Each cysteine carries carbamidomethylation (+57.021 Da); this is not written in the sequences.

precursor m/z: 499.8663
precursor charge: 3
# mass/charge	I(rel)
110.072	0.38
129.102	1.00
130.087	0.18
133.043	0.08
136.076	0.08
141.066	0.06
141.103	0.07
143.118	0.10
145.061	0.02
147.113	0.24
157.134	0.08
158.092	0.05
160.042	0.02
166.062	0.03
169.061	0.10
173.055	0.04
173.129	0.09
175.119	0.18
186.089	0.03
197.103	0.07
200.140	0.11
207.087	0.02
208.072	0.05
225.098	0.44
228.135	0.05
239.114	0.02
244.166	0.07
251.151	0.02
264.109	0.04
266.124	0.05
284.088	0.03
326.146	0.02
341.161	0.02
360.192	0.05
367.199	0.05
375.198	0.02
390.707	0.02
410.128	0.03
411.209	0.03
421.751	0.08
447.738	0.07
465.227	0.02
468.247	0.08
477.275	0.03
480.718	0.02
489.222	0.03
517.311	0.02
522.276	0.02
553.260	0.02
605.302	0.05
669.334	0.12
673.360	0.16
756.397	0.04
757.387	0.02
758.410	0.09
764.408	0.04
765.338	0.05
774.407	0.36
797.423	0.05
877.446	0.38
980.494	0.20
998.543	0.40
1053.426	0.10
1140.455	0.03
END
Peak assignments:
  147.113 y1 +K
  367.199 y3 +GY
  468.247 y4 +T
  605.302 y5 +H
  765.338 y6 +C
  1053.426 y8 +CQ
  1140.455 y9 +S
  186.089 b2 +QG
  129.102 y1-H2O
  130.087 y1-NH3
  169.061 b2-NH3
  284.088 b3-NH3
  158.092 a2
  110.072 immonium H
  133.043 immonium C(cam)
  136.076 immonium Y
Putative peptide: QGDGSCQCHTGYK (firm, 99%)
Mods: only the fixed ones
Monoisotopic mass: 1496.5773 Da
Precursor error: -0.1 ppm
Matched intensity: 38%
Backbone bonds with an ion: 8 of 12
Protein match: Protein disulfide isomerase Creld2 (Creld2, Q9CYA0)
Protein positions: 159-171
Species: Mus musculus
Precursor neutral mass: 1496.577 Da
Residues whose order the peaks leave open: Q1-G2, D3-G4, C6-Q7, G11-Y12

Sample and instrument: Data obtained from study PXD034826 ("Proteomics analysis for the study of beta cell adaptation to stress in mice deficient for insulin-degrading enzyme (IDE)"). Origin (species): Mus musculus. Experimental condition: strain: NOD; material: pancreatic islets. Peptides were generated by digestion with trypsin. The instrument was timsTOF. The software merged each recognised isotope cluster into one peak at charge 1.